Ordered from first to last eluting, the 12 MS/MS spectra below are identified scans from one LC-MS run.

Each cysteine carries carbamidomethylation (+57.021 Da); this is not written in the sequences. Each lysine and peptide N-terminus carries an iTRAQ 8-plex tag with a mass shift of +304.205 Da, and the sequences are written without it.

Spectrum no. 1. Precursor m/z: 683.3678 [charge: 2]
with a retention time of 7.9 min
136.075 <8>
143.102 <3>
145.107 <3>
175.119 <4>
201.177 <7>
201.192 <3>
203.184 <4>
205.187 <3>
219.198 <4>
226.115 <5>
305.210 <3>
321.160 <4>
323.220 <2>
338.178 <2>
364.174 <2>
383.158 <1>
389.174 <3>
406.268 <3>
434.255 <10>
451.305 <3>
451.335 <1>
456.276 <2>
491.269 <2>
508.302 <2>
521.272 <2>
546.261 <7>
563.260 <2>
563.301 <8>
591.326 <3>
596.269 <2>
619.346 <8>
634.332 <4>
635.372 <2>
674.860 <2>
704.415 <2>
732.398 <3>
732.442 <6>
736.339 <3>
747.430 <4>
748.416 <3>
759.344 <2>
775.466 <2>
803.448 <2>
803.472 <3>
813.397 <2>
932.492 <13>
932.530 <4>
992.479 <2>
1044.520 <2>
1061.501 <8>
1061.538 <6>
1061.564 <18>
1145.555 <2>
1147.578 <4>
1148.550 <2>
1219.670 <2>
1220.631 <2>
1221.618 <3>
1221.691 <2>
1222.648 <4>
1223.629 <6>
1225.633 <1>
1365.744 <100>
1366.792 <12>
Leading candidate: EGQLAPQYR, very high, 99%
Theoretical neutral mass: 1364.7355 Da
What each peak is: 136.075 -> Imm-Y; 175.119 -> y1; 305.210 -> intact tag; 321.160 -> y2-NH3; 338.178 -> y2; 406.268 -> a1; 434.255 -> b1; 491.269 -> b2; 546.261 -> y4-NH3; 563.301 -> y4; 619.346 -> b3; 634.332 -> y5; 674.860 -> prec-NH3++; 803.448 -> b5; 932.492 -> y8; 1365.744 -> prec

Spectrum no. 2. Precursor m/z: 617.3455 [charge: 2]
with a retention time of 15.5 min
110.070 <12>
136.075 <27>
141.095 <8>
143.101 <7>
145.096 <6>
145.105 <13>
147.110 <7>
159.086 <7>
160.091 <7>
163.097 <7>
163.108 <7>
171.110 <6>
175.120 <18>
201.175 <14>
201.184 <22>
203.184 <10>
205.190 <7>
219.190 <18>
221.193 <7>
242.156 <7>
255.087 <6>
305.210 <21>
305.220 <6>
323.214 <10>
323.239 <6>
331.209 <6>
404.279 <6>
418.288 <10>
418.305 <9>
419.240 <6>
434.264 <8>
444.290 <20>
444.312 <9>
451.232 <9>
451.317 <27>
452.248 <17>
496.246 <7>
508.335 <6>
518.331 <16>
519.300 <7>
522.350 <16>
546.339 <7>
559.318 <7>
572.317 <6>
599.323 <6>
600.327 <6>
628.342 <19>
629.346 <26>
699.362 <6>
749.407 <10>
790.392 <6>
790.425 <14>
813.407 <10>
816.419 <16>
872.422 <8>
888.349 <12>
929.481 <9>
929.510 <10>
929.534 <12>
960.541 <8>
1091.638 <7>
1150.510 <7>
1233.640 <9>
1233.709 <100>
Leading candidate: IQEDLGVR, high, 90%
Theoretical neutral mass: 1232.7032 Da
What each peak is: 175.120 -> y1; 331.209 -> y3; 444.290 -> y4; 559.318 -> y5; 790.425 -> b4; 816.419 -> y7; 960.541 -> b6; 1233.709 -> prec

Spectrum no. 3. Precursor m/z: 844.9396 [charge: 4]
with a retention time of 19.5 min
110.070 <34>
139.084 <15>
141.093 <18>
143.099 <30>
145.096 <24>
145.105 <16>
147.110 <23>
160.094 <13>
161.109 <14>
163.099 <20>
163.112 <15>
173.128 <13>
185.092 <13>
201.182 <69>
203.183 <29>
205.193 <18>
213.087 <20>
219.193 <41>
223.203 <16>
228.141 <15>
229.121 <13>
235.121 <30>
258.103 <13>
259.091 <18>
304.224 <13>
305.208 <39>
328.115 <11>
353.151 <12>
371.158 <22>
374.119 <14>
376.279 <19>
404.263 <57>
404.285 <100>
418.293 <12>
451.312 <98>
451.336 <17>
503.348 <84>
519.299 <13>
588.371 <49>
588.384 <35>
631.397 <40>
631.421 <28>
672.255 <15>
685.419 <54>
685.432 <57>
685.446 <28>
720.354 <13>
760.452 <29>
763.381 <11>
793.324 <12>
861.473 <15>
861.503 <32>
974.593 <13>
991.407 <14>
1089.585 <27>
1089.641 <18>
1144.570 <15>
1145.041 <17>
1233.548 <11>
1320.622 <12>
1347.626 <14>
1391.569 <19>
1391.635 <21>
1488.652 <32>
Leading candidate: VVQETIDPDASIEYRPNTEDDPHK, high, 90%
Theoretical neutral mass: 3375.7044 Da
What each peak is: 110.070 -> Imm-H; 328.115 -> DPD internal; 371.158 -> PDAS internal; 376.279 -> a1; 404.285 -> b1; 451.312 -> y1; 503.348 -> b2; 588.371 -> y2; 631.397 -> b3; 685.432 -> y3; 760.452 -> b4; 763.381 -> y17+++; 861.503 -> b5; 974.593 -> b6; 1144.570 -> y17++

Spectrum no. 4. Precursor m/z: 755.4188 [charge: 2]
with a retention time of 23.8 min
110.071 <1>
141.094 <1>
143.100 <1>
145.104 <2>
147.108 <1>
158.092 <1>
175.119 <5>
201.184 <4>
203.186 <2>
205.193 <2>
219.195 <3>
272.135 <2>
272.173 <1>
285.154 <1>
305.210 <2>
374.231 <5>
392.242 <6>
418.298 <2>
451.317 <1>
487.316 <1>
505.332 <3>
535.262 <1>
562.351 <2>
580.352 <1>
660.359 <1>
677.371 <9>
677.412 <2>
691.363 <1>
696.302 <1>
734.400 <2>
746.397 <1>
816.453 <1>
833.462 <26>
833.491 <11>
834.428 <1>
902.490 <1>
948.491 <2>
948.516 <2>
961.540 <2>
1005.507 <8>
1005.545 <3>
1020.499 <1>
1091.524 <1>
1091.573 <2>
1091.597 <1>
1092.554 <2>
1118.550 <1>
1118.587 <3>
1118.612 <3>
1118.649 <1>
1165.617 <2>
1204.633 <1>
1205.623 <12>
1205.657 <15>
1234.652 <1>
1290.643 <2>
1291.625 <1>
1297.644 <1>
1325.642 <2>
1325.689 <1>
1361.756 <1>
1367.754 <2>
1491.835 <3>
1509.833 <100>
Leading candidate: SIGNGVEFLNR, high, 90%
Theoretical neutral mass: 1508.8254 Da
What each peak is: 158.092 -> y1-NH3; 175.119 -> y1; 272.135 -> y2-NH3; 392.242 -> b1; 487.316 -> b2-H2O; 505.332 -> b2; 562.351 -> b3; 660.359 -> y5-H2O; 948.491 -> y8; 961.540 -> b7; 1005.507 -> y9; 1091.573 -> b8-NH3; 1118.587 -> y10; 1204.633 -> b9-NH3; 1509.833 -> prec

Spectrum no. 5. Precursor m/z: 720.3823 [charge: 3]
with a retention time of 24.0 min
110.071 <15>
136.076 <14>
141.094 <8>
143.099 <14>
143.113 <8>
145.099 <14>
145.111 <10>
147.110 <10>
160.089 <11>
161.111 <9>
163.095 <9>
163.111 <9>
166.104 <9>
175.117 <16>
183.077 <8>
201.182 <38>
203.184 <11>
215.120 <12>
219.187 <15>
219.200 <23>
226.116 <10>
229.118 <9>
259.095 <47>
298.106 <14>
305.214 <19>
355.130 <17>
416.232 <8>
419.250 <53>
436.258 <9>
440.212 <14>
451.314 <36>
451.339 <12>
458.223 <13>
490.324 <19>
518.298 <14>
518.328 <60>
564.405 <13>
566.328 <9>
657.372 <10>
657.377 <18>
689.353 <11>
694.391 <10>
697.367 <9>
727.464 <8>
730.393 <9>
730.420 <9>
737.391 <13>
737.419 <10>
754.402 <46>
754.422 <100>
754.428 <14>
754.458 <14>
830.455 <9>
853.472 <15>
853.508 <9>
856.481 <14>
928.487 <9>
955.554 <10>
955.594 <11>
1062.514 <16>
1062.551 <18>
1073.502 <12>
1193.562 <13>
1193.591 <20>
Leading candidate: NVPDTSSGMLVPPQISGR, very high, 99%
Theoretical neutral mass: 2158.1359 Da
What each peak is: 160.089 -> y3++; 175.117 -> y1; 305.214 -> intact tag; 419.250 -> b1; 436.258 -> PPQI internal; 490.324 -> a2; 518.328 -> b2; 657.372 -> y6; 730.393 -> b4; 737.391 -> y7-NH3; 754.422 -> y7; 853.472 -> y8; 1062.551 -> b8; 1193.591 -> b9

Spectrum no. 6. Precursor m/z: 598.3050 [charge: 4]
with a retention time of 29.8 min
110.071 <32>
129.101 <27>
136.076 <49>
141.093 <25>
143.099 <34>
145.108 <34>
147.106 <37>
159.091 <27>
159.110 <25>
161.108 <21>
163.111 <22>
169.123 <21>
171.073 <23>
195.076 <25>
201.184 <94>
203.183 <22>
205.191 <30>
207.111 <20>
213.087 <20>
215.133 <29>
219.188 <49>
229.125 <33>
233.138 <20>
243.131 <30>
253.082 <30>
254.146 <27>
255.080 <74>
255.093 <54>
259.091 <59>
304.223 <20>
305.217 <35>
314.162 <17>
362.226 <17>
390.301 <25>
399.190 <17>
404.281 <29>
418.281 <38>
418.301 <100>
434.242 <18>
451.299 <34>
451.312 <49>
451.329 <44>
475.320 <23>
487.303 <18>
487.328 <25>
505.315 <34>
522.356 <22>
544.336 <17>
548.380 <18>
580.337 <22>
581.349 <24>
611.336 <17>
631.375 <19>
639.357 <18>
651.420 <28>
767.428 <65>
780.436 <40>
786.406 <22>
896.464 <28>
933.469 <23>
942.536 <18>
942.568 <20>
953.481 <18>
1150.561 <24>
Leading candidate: ISFDEGQSVETLEEAK, high, 90%
Theoretical neutral mass: 2389.2474 Da
What each peak is: 390.301 -> a1; 418.301 -> b1; 451.312 -> y1; 487.328 -> b2-H2O; 522.356 -> y2; 767.428 -> b4; 780.436 -> y4; 896.464 -> b5; 953.481 -> b6; 1150.561 -> b8-H2O

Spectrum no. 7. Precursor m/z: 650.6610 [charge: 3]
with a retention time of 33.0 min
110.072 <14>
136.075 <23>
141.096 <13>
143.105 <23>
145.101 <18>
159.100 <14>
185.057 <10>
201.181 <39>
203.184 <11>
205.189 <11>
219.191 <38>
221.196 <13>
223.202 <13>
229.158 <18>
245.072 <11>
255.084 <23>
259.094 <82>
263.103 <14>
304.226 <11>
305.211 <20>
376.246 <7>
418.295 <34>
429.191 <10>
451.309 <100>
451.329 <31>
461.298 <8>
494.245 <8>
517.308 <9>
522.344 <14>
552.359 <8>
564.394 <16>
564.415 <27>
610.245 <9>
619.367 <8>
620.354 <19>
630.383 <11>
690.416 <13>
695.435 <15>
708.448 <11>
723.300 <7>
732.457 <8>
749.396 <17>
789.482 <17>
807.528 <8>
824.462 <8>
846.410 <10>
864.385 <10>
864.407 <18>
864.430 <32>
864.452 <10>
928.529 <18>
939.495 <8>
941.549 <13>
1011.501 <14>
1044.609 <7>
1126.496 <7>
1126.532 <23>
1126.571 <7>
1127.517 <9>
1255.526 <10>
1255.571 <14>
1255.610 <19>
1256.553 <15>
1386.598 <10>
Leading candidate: LSDEDFDEMLK, very high, 99%
Theoretical neutral mass: 1948.9913 Da
What each peak is: 305.211 -> intact tag; 418.295 -> b1; 564.394 -> y2; 620.354 -> b3; 695.435 -> y3; 749.396 -> b4; 846.410 -> b5-H2O; 864.430 -> b5; 939.495 -> y5; 1011.501 -> b6; 1126.532 -> b7; 1255.571 -> b8; 1386.598 -> b9

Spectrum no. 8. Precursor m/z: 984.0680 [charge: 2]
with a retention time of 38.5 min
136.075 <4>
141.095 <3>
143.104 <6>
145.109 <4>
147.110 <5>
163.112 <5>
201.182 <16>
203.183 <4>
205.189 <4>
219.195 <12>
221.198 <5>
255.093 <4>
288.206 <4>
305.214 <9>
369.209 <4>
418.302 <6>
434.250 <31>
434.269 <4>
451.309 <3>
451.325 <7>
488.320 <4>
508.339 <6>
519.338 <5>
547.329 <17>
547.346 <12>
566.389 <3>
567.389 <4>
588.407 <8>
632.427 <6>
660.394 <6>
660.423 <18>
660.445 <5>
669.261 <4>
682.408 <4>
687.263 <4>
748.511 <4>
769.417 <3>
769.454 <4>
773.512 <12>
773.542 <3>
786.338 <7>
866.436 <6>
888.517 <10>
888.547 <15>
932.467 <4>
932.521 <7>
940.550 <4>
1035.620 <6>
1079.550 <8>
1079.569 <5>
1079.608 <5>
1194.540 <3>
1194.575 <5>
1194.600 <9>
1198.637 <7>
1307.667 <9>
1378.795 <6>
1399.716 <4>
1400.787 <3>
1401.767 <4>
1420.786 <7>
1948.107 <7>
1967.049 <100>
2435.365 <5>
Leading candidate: ELLIDFYSSSGK, very high, 99%
Theoretical neutral mass: 1966.0873 Da
What each peak is: 136.075 -> Imm-Y; 305.214 -> intact tag; 434.250 -> b1; 451.325 -> y1; 508.339 -> y2; 519.338 -> a2; 547.346 -> b2; 632.427 -> a3; 660.423 -> b3; 682.408 -> y4; 769.454 -> y5; 773.512 -> b4; 888.547 -> b5; 932.521 -> y6; 1035.620 -> b6; 1079.569 -> y7; 1194.600 -> y8; 1307.667 -> y9; 1420.786 -> y10

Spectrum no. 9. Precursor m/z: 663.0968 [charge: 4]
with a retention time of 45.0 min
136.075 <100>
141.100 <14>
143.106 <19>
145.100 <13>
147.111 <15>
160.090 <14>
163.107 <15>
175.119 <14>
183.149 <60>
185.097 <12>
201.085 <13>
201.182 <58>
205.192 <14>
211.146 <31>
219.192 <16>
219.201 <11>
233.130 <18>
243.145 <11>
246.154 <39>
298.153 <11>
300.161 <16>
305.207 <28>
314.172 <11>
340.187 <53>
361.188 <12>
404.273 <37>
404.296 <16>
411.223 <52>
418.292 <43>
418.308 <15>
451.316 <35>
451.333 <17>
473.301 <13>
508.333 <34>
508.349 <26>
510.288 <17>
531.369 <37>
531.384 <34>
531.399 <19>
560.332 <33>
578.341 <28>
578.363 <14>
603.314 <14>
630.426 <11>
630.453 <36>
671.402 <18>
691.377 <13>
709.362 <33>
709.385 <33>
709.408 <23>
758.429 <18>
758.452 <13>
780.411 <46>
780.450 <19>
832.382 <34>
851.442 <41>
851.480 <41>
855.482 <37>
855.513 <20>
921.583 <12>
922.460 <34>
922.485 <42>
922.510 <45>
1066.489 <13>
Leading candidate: VSSMAAAPIEAVFTDPSYGK, high, 90%
Theoretical neutral mass: 2648.3981 Da
What each peak is: 136.075 -> Imm-Y; 246.154 -> y2-NH3++; 314.172 -> IEA internal; 404.273 -> b1; 411.223 -> APIE internal; 451.316 -> y1; 473.301 -> b2-H2O; 508.333 -> y2; 510.288 -> PIEAV internal; 560.332 -> b3-H2O; 578.341 -> b3; 671.402 -> y3; 691.377 -> b4-H2O; 709.385 -> b4; 758.429 -> y4; 780.411 -> b5; 851.442 -> b6; 855.482 -> y5; 922.485 -> b7

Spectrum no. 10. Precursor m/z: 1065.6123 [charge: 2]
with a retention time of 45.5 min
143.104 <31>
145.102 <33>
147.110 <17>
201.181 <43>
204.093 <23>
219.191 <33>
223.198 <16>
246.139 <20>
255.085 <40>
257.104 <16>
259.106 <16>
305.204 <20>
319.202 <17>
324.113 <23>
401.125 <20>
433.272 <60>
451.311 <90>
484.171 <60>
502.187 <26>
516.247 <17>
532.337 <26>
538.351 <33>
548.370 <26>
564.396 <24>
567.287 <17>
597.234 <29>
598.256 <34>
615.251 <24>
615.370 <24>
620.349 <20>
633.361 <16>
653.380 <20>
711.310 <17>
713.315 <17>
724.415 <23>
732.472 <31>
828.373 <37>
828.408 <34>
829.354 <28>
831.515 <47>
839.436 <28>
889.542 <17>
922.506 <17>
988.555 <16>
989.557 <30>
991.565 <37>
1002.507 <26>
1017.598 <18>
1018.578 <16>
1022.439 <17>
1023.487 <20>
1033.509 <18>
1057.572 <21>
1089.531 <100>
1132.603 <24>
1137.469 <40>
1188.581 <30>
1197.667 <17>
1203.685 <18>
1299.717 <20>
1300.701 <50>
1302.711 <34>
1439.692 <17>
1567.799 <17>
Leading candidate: QVTVVWDAYEAIK, very high, 99%
Theoretical neutral mass: 2129.1982 Da
What each peak is: 433.272 -> b1; 451.311 -> y1; 532.337 -> b2; 564.396 -> y2; 615.370 -> b3-H2O; 831.515 -> b5; 1017.598 -> b6; 1132.603 -> b7; 1203.685 -> b8

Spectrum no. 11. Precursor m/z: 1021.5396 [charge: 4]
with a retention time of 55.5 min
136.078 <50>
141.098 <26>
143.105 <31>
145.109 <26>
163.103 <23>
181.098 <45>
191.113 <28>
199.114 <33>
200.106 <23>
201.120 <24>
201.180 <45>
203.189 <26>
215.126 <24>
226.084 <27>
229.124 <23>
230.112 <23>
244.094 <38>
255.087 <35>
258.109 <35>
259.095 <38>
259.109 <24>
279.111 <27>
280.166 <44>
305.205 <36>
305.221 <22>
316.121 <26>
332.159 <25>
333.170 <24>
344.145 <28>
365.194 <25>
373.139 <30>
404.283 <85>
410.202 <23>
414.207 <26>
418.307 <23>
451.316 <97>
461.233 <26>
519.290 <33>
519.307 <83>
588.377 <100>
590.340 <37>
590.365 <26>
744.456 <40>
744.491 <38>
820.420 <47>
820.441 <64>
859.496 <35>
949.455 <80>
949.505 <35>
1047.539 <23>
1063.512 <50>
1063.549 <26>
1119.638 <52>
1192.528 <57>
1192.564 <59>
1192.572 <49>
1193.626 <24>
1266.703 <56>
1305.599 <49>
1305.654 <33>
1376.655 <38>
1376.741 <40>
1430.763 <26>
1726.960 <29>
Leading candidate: VDATEENELAQEYDIQGFPTVYFFIDGVHK, high, 90%
Theoretical neutral mass: 4082.0411 Da
What each peak is: 136.078 -> Imm-Y; 404.283 -> b1; 451.316 -> y1; 519.307 -> b2; 588.377 -> y2; 590.340 -> b3; 744.456 -> y4; 820.441 -> b5; 859.496 -> y5; 1063.512 -> b7; 1119.638 -> y7; 1192.564 -> b8; 1266.703 -> y8; 1305.654 -> b9; 1726.960 -> y12

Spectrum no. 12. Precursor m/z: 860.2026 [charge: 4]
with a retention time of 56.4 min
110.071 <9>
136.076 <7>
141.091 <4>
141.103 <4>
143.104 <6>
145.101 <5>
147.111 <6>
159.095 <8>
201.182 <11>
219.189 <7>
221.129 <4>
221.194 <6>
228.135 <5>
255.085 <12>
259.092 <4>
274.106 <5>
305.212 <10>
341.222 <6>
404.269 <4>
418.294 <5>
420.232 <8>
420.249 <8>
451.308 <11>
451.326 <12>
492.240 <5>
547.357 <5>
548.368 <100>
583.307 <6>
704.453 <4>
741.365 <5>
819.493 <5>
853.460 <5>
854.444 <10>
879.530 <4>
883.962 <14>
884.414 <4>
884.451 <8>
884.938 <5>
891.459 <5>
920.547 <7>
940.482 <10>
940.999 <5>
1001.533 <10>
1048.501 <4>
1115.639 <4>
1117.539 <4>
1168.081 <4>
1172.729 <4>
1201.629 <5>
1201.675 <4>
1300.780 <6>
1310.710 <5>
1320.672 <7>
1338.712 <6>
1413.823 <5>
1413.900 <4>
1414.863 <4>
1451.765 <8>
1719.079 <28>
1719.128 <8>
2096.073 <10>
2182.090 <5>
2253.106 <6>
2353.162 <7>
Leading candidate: DYGTLFLSHIAEDITDSSTFTDGVPK, very high, 99%
Theoretical neutral mass: 3436.7500 Da
What each peak is: 110.071 -> Imm-H; 136.076 -> Imm-Y; 274.106 -> TDG internal; 305.212 -> intact tag; 420.232 -> b1; 451.326 -> y1; 548.368 -> y2; 583.307 -> b2; 704.453 -> y4; 741.365 -> b4; 819.493 -> y5; 854.444 -> b5; 883.962 -> b13++; 884.938 -> y14-H2O++; 920.547 -> y6; 940.482 -> b14++; 1001.533 -> b6; 1201.629 -> b8; 1310.710 -> a9; 1320.672 -> b9-H2O; 1338.712 -> b9; 1451.765 -> b10; 2096.073 -> b16; 2353.162 -> b19-H2O

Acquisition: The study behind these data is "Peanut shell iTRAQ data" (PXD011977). Biological source: Arachis hypogaea. Recorded for this sample: run type: fraction series; material: shell; extract: high-pH reversed-phase peptide fraction; itraq channels: mixed treatment conditions. Cleavage enzyme: trypsin. Mass spectrometer: TripleTOF 5600.